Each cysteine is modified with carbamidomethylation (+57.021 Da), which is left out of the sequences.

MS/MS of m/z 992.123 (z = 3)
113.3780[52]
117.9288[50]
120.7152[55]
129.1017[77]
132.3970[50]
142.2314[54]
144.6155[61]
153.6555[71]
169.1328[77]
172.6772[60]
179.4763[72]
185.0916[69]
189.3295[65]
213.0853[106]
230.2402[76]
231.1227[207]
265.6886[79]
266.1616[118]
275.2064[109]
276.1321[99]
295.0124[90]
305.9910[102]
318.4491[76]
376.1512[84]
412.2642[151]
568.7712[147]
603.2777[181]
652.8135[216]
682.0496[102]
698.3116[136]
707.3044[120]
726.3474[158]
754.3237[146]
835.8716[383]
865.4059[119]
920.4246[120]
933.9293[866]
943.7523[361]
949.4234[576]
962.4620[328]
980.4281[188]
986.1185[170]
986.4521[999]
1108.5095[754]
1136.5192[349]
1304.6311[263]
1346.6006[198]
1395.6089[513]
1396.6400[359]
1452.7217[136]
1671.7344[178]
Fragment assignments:
129.1017	y1-H2O
185.0916	DP-CO internal
213.0853	DP internal
266.1616	b2
275.2064	y2
276.1321	FQ internal
412.2642	y3
568.7712	y10²⁺
603.2777	b10²⁺
652.8135	b11²⁺
698.3116	y13²⁺
726.3474	b12²⁺
835.8716	y15²⁺
865.4059	b7
933.9293	y17²⁺
949.4234	y25³⁺
962.4620	y8
986.1185	precursor-H2O³⁺
986.4521	precursor-NH3³⁺
1108.5095	b9
1136.5192	y10
1304.6311	b11
1346.6006	y24-NH3²⁺
1395.6089	y13
Top candidate: KHQEVQDQDPVFQGSDSSGYQSDHKK
Reliability: fairly high, 90%
Modifications: none | Elemental formula: C125H188N38O47 | Calculated mass: 2973.3489 Da | Matched intensity: 70% | Bond coverage: 12 of 25 | Protein's organism: Homo sapiens | Observed mass: 2973.347 Da

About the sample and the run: The sample was taken from Homo sapiens. Enzyme used for proteolysis: trypsin. Fragmentation was done with HCD.